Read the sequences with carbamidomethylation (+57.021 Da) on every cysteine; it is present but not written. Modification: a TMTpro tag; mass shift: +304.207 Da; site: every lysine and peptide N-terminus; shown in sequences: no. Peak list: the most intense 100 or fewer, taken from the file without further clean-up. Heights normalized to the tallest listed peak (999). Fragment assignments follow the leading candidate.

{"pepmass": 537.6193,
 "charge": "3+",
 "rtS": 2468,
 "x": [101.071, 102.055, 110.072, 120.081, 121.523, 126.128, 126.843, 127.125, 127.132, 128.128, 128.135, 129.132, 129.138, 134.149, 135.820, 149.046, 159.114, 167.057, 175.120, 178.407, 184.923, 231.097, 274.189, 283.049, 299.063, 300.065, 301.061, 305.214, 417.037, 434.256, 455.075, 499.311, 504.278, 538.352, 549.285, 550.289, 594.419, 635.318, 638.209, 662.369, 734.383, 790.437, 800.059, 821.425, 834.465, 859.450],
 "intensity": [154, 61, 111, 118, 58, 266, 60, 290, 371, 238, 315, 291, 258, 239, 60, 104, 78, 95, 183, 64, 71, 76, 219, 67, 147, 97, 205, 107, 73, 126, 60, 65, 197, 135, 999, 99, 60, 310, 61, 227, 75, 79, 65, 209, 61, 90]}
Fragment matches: {"175.120": "y1", "274.189": "y2", "504.278": "y4", "635.318": "y5", "734.383": "y6", "821.425": "y7", "434.256": "b1", "549.285": "b2", "662.369": "b3", "790.437": "b4", "859.450": "b5-H2O", "231.097": "int TE", "101.071": "immonium Q", "102.055": "immonium E", "305.214": "whole tag", "126.128": "tag reporter", "127.125": "tag reporter", "127.132": "tag reporter", "128.128": "tag reporter", "128.135": "tag reporter", "129.132": "tag reporter", "129.138": "tag reporter", "134.149": "tag reporter", "550.289": "b2 isotope"}
Sequence: EDIQSVMTEVR (confidence 99%)
Modifications: only the fixed ones
Formula: C61[13C]7H116N16[15N]2O24S
Precursor error: +3.4 ppm
From protein: Coatomer subunit beta (Copb1, Q9JIF7)
Residues: 470-480
Measured neutral mass: 1609.836 Da

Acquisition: The sample derives from Mus musculus. Experimental condition: material: medial prefrontal cortex. The digesting enzyme was trypsin. Spectra were acquired on Orbitrap Fusion Lumos.